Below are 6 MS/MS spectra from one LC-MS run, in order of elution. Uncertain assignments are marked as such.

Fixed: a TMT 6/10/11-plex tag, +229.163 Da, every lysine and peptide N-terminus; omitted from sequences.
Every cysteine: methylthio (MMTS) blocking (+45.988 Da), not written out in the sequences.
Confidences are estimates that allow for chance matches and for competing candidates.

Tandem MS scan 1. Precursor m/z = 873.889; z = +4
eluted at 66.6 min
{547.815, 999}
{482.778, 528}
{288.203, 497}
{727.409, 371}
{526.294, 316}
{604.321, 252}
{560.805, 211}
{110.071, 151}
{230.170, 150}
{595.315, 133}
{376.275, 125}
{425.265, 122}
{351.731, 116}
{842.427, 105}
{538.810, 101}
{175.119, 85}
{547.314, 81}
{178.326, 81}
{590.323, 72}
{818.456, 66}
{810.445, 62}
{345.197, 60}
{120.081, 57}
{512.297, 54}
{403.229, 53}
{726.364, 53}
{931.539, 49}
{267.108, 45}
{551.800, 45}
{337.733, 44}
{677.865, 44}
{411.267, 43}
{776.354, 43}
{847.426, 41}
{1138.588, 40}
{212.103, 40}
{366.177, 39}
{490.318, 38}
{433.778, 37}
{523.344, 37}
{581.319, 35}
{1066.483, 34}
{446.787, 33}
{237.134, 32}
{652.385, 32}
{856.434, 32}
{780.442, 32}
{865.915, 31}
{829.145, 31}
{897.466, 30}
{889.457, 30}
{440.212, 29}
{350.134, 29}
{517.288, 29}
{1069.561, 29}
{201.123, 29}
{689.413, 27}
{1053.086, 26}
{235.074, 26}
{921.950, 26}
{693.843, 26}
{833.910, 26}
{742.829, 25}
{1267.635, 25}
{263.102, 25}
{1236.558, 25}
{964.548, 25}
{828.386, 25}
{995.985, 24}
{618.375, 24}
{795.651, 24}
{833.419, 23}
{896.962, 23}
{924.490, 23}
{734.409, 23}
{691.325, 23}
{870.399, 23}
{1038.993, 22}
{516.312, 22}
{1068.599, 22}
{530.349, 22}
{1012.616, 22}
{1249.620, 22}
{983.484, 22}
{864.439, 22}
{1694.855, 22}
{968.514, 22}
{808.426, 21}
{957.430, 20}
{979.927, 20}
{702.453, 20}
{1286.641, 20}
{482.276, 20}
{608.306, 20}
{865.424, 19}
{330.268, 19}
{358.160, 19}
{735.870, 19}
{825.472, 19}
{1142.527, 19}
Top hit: DKFDSCSFDLEVHES[Phospho]TGTT[Phospho]PNIDIR as its M+2 isotope [75%]; else DKFDSCS[Phospho]FDLEVHESTGTT[Phospho]PNIDIR as its M+2 isotope [10%]; else DKFDS[Phospho]CSFDLEVHESTGTT[Phospho]PNIDIR as its M+2 isotope [5%]
Peak identities (first sequence): 110.07 [immonium H] | 120.08 [immonium F] | 175.12 [y1] | 230.17 [cleaved tag] | 288.20 [y2] | 345.20 [b1] | 350.13 [internal FDS] | 351.73 [b2 2+] | 358.16 [internal DLE] | 366.18 [internal EVH] | 403.23 [y3] | 425.27 [b3 2+] | 440.21 [internal PNID] | 482.78 [b4 2+] | 516.31 [y4] | 517.29 [b5-H2O 2+] | 526.29 [b5 2+] | 702.45 [b2] | 727.41 [y6] | 810.45 [y7-H3PO4] | 964.55 [b4] | 968.51 [y9-H3PO4] | 1066.48 [y9] | 1069.56 [y10-H3PO4] | 1236.56 [y11-H3PO4]

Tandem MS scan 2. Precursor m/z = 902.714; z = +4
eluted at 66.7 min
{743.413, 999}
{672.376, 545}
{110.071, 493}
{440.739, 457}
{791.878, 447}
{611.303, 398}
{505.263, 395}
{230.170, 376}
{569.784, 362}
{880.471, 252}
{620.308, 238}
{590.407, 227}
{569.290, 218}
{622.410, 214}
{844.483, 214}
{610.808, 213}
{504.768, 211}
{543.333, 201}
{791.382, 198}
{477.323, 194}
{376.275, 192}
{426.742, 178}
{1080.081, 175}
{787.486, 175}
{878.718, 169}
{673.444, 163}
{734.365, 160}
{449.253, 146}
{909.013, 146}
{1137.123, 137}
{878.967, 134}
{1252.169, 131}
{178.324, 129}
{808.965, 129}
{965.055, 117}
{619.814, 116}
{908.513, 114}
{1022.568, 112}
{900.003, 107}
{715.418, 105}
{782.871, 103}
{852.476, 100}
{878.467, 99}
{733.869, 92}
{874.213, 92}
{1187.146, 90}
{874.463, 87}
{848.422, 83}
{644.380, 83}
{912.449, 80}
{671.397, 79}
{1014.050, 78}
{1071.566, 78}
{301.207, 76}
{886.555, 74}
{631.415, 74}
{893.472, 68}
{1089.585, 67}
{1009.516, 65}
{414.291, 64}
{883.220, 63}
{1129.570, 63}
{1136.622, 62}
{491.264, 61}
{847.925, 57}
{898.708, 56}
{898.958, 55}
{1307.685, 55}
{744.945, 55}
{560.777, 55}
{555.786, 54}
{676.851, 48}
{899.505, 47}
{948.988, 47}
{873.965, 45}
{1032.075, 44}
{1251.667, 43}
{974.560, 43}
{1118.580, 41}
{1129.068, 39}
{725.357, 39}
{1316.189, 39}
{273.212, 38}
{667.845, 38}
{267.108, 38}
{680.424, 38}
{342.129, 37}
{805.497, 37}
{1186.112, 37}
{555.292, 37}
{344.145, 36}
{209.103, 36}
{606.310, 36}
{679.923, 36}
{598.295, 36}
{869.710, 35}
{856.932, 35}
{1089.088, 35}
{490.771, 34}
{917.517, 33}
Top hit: ALQ[Deamidated]EAHQQT[Phospho]LDDLQAEEDKVNTLTK as its M+1 isotope [75%]
Peak identities: 110.07 [immonium H] | 209.10 [internal AH] | 230.17 [cleaved tag] | 273.21 [a1] | 301.21 [b1] | 344.15 [internal LDD] | 376.28 [y1] | 414.29 [b2] | 440.74 [b6 2+] | 477.32 [y2] | 504.77 [b7 2+] | 543.33 [b3] | 590.41 [y3] | 622.41 [y7-H2O 2+] | 631.42 [y7 2+] | 644.38 [a4] | 672.38 [b4] | 673.44 [y4-H2O] | 679.92 [y8-H2O 2+] | 680.42 [y8-H2O 2+ iso1] | 715.42 [a5] | 743.41 [b5] | 787.49 [y5-H2O] | 805.50 [y5] | 808.97 [y10-H2O 2+] | 844.48 [y11-H2O 2+] | 852.48 [a6] | 880.47 [b6] | 886.56 [y6-H2O] | 908.51 [y12-H2O 2+] | 909.01 [y12-NH3 2+] | 917.52 [y12 2+] | 965.06 [y13-H2O 2+] | 1022.57 [y14-H2O 2+] | 1080.08 [y15-H2O 2+] | 1089.09 [y15 2+] | 1089.59 [y15 2+ iso1] | 1118.58 [b8-H2O] | 1136.62 [y16-H2O 2+] | 1137.12 [y16-NH3 2+] | 1187.15 [y17-H3PO4 2+]

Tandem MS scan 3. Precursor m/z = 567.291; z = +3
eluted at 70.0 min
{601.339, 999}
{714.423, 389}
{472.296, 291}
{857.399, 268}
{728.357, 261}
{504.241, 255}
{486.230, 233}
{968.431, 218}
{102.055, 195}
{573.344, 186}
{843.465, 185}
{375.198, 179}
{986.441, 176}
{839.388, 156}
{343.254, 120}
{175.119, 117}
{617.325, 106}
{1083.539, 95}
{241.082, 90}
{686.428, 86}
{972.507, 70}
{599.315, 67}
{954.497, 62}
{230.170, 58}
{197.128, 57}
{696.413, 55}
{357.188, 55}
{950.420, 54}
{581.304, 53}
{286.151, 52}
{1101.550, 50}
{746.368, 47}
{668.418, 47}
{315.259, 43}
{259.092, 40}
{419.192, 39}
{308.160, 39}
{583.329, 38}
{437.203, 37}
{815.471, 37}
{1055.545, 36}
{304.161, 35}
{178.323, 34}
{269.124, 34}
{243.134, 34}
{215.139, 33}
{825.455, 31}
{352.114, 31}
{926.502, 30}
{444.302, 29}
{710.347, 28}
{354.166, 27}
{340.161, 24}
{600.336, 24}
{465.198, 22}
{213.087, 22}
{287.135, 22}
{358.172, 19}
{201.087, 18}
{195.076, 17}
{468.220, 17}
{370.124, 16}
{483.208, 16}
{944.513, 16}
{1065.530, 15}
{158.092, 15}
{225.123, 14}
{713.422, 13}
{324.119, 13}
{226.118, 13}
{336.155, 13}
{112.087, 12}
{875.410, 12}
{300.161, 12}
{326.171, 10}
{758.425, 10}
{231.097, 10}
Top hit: IEELEEEIE[Dehydrated]AER [50%]; else IEELEEE[Dehydrated]IEAER [20%]; else IEELEEEIEAE[Dehydrated]R [10%]
Peak identities (first sequence): 102.06 [immonium E] | 112.09 [immonium R-NH3] | 158.09 [y1-NH3] | 175.12 [y1] | 197.13 [internal IE[Dehydrated]-CO] | 201.09 [internal AE] | 215.14 [internal EL-CO] | 225.12 [internal IE[Dehydrated]] | 230.17 [cleaved tag] | 231.10 [internal EE-CO] | 241.08 [internal EE-H2O] | 243.13 [internal EL] | 259.09 [internal EE] | 286.15 [y2-H2O] | 287.14 [y2-NH3] | 300.16 [y5 2+] | 304.16 [y2] | 315.26 [a1] | 336.16 [internal EIE[Dehydrated]-H2O] | 343.25 [b1] | 354.17 [internal EIE[Dehydrated]] | 357.19 [y3-H2O] | 358.17 [y3-NH3] | 375.20 [y3] | 444.30 [a2] | 468.22 [y4-H2O] | 472.30 [b2] | 483.21 [internal EEIE[Dehydrated]] | 486.23 [y4] | 573.34 [a3] | 581.30 [y5-H2O] | 583.33 [b3-H2O] | 599.32 [y5] | 601.34 [b3] | 686.43 [a4] | 696.41 [b4-H2O] | 710.35 [y6-H2O] | 714.42 [b4] | 728.36 [y6] | 815.47 [a5] | 825.46 [b5-H2O] | 839.39 [y7-H2O] | 843.47 [b5] | 857.40 [y7] | 944.51 [a6] | 954.50 [b6-H2O] | 968.43 [y8-H2O] | 972.51 [b6] | 986.44 [y8] | 1083.54 [b7-H2O] | 1101.55 [b7]

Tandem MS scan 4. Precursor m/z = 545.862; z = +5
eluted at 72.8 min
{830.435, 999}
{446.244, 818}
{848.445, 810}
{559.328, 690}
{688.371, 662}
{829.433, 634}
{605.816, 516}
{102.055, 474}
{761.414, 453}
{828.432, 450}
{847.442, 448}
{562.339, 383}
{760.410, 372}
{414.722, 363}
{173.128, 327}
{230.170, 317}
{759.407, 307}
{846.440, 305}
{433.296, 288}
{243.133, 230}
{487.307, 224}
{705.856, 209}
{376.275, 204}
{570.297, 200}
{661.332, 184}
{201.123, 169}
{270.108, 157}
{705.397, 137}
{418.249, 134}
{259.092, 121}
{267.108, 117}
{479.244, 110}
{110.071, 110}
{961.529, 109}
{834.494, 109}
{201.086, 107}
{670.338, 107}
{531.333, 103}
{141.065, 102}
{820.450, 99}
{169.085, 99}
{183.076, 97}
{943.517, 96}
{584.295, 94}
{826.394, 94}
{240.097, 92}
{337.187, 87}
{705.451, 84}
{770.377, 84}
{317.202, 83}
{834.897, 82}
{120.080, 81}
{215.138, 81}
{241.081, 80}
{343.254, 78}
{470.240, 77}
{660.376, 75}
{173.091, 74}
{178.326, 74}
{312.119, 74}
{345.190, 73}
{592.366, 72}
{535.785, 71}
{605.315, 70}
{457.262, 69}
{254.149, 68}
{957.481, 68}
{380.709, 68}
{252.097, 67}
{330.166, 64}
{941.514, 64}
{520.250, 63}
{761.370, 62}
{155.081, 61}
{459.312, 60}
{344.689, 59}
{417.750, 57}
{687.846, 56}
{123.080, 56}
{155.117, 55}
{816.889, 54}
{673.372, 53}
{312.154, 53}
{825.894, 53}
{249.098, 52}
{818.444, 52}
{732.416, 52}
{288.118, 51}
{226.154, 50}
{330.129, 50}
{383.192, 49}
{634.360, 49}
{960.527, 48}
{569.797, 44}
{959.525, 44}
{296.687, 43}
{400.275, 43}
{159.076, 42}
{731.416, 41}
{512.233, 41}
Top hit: SELQ[Deamidated]ASLEEAEAS[Phospho]LEHEEGK [90%]
Matched intensity: 58%
Cleavages seen: 13 of 19
Peak identities: 102.06 [immonium E] | 110.07 [immonium H] | 141.07 [internal AS-H2O] | 159.08 [internal AS] | 173.09 [internal Q[Deamidated]A-CO] | 173.13 [internal SL-CO] | 201.09 [internal Q[Deamidated]A] | 201.12 [internal SL] | 215.14 [internal EL-CO] | 230.17 [cleaved tag] | 241.08 [internal EE-H2O] | 243.13 [internal EL] | 249.10 [internal EH-H2O] | 259.09 [internal EE] | 267.11 [internal EH] | 270.11 [internal Q[Deamidated]AS-H2O] | 288.12 [internal Q[Deamidated]AS] | 312.12 [internal EEA-H2O] | 312.15 [internal SLE-H2O] | 317.20 [b1] | 330.13 [internal EEA] | 330.17 [internal SLE] | 337.19 [y4-H2O 2+] | 376.28 [y1] | 414.72 [y5 2+] | 418.25 [a2] | 433.30 [y2] | 446.24 [b2] | 470.24 [y6-H2O 2+] | 479.24 [y6 2+] | 531.33 [a3] | 535.79 [y7 2+] | 559.33 [b3] | 562.34 [y3] | 570.30 [y8-H3PO4 2+] | 605.82 [y9-H3PO4 2+] | 660.38 [a4] | 670.34 [y10-H3PO4 2+] | 673.37 [y4-H2O] | 688.37 [b4] | 705.86 [y11-H3PO4 2+] | 731.42 [a5] | 759.41 [b5] | 770.38 [y12-H3PO4 2+] | 818.44 [a6] | 828.43 [y5] | 834.90 [y13-H3PO4 2+] | 846.44 [b6] | 941.51 [b7-H2O] | 957.48 [y6] | 959.53 [b7] | 960.53 [b7 iso1]

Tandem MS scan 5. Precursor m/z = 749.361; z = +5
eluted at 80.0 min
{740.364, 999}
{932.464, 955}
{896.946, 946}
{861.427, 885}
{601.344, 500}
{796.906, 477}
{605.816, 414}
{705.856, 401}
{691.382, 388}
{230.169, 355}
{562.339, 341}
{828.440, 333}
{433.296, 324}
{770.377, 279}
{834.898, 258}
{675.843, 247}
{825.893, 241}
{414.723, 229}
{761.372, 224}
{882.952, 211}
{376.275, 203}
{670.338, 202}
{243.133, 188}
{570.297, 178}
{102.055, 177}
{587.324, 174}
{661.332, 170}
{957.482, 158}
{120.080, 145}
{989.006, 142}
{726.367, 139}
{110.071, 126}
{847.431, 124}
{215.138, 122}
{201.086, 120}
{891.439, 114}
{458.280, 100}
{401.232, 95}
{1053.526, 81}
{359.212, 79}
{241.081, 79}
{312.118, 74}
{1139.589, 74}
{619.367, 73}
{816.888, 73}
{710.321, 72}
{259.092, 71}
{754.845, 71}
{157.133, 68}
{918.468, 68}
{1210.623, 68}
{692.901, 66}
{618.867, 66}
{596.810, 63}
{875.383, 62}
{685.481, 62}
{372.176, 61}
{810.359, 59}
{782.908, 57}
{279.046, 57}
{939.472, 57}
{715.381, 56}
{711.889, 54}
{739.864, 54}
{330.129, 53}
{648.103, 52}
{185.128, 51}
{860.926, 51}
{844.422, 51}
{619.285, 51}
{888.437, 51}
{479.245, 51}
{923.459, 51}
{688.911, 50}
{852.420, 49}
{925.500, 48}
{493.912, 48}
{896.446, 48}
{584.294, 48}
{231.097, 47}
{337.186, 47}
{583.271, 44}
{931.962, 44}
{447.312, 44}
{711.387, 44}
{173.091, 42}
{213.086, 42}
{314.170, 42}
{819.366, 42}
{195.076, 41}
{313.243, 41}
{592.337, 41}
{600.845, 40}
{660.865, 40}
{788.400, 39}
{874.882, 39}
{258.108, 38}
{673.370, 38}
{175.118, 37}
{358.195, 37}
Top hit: Q[Deamidated]VEQEKCELQAALEEAEAS[Phospho]LEHEEGK as its M+1 isotope [90%]
Matched intensity: 67%
Cleavages seen: 19 of 25
Peak identities: 102.06 [immonium E] | 110.07 [immonium H] | 157.13 [internal AL-CO] | 173.09 [internal EA-CO] | 185.13 [internal AL] | 201.09 [internal EA] | 215.14 [internal EL-CO] | 230.17 [cleaved tag] | 231.10 [internal EE-CO] | 241.08 [internal EE-H2O] | 243.13 [internal EL] | 258.11 [internal EQ] | 259.09 [internal EE] | 279.05 [internal CE] | 312.12 [internal EEA-H2O] | 314.17 [internal ALE] | 330.13 [internal EEA] | 337.19 [y4-H2O 2+] | 359.21 [b1] | 372.18 [internal LEE] | 376.28 [y1] | 414.72 [y5 2+] | 433.30 [y2] | 458.28 [b2] | 479.25 [y6 2+] | 562.34 [y3] | 570.30 [b3-NH3] | 587.32 [b3] | 592.34 [b6-H2O 2+] | 601.34 [b6 2+] | 605.82 [y9-H3PO4 2+] | 619.29 [y8 2+] | 670.34 [y10-H3PO4 2+] | 673.37 [y4-H2O] | 675.84 [b7 2+] | 691.38 [y4] | 705.86 [y11-H3PO4 2+] | 710.32 [y10-H2O 2+] | 715.38 [b4] | 740.36 [b8 2+] | 754.85 [y11 2+] | 770.38 [y12-H3PO4 2+] | 796.91 [b9 2+] | 810.36 [y12-H2O 2+] | 819.37 [y12 2+] | 828.44 [y5] | 834.90 [y13-H3PO4 2+] | 844.42 [b5] | 852.42 [b10-NH3 2+] | 874.88 [y13-H2O 2+] | 875.38 [y13-H2O 2+ iso1] | 891.44 [y14-H3PO4 2+] | 896.45 [b11 2+] | 896.95 [b11 2+ iso1] | 923.46 [b12-NH3 2+] | 939.47 [y6-H2O] | 957.48 [y6] | 1139.59 [y8-H3PO4] | 1210.62 [y9-H3PO4]

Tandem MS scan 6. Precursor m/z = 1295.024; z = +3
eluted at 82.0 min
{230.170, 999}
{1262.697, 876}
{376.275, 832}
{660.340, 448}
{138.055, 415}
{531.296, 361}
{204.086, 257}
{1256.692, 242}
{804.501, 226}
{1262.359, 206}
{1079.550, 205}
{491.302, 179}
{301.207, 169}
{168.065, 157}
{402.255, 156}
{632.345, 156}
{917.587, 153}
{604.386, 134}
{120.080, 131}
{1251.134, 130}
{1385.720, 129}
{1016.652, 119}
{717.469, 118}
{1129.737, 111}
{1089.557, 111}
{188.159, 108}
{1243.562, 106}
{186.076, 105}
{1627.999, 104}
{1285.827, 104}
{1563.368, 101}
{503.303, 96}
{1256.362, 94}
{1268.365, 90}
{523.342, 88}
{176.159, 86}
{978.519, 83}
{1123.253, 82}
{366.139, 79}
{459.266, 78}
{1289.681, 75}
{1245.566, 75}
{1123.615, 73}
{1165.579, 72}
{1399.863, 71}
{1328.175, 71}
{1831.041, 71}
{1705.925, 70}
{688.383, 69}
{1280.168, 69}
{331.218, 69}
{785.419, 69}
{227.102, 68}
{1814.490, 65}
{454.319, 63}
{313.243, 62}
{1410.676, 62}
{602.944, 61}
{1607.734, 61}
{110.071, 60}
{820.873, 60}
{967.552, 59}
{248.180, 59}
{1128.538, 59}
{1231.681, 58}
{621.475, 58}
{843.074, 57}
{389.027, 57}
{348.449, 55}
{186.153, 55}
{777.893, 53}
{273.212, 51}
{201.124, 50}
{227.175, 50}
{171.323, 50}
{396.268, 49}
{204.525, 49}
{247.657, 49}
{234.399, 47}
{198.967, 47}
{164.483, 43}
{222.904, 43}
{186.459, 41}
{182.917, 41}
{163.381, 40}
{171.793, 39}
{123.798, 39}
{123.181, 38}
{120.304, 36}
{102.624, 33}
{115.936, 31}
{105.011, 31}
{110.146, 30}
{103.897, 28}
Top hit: ATEEPS[Phospho]GTGSDELIKSDQVNGVLVLSLLDK as its M+1 isotope [60%]; else ATEEPSGT[Phospho]GSDELIKSDQVNGVLVLSLLDK as its M+1 isotope [20%]; else ATEEPSGTGS[Phospho]DELIKSDQVNGVLVLSLLDK as its M+1 isotope [10%]
Peak identities (first sequence): 230.17 [cleaved tag] | 273.21 [a1] | 301.21 [b1] | 376.28 [y1] | 402.26 [b2] | 491.30 [y2] | 503.30 [a3] | 531.30 [b3] | 604.39 [y3] | 632.35 [a4] | 660.34 [b4] | 688.38 [internal KSDQ] | 717.47 [y4] | 804.50 [y5] | 917.59 [y6] | 978.52 [b15-H3PO4 2+] | 1016.65 [y7] | 1079.55 [b17-H3PO4 2+] | 1128.54 [b17 2+] | 1129.74 [y8] | 1243.56 [b11-H3PO4] | 1285.83 [y10] | 1328.18 [b22-H3PO4 2+] | 1399.86 [y11]

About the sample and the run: Organism: Mus musculus. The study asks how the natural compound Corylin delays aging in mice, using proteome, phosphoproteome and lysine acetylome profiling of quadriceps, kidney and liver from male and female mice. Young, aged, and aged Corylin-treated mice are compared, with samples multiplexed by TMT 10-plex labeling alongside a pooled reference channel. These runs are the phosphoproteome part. The sample: strain: C57BL/6J; material: quadriceps muscle; extract: TiO2 phosphopeptide enrichment (acetyl-lysine flow-through); sex: female; mixed groups: young, aged, aged + Corylin, pooled reference. The protease here was trypsin. The spectra were recorded on Orbitrap Fusion Lumos.